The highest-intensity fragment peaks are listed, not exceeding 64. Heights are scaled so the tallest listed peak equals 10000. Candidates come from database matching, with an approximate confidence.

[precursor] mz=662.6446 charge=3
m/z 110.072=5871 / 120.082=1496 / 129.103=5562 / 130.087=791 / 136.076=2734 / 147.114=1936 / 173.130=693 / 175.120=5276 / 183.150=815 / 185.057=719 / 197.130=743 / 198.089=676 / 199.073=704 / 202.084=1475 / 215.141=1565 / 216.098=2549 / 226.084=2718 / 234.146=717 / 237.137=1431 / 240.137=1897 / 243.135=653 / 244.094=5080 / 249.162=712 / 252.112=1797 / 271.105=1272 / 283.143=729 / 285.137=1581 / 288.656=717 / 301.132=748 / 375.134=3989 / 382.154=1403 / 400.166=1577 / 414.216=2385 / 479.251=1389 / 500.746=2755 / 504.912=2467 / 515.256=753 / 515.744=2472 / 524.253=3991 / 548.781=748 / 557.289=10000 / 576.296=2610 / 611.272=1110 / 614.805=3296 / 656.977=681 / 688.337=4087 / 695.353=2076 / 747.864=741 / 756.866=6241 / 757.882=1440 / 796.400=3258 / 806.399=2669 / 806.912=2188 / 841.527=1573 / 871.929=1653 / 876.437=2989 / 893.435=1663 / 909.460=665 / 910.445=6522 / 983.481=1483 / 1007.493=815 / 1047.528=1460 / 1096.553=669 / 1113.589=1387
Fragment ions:
mz,ion
557.289,y(9) 2+
756.866,y(12) 2+
110.072,H immonium
175.120,y(1)
244.094,b(2)
688.337,y(11) 2+
375.134,b(3)
614.805,y(10) 2+
500.746,y(8) 2+
226.084,b(2)-H2O
806.399,y(13) 2+
216.098,a(2)
871.929,y(14) 2+
285.137,internal HF
400.166,internal HFD
120.082,F immonium
237.137,internal VH
747.864,y(12)-H2O 2+
283.143,internal PGQ
1096.553,y(9)-NH3
Peptide call: NEMVHFDLPGQEERER
Certainty: very strong, 99%
Other possibilities: none
PTMs: none
Elemental formula: C83H128N26O29S
Theoretical neutral mass: 1984.9061 Da
Mass error: +2.9 ppm
Bonds covered: 8 of 15
From protein: ATPase family AAA domain-containing protein 3A (ATAD3A, Q9NVI7)
Protein positions: 468-483
Observed mass: 1984.912 Da
Order taken from the database: N1-E2, P9-E15

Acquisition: The sample comes from Homo sapiens. Note that fragmentation was by HCD.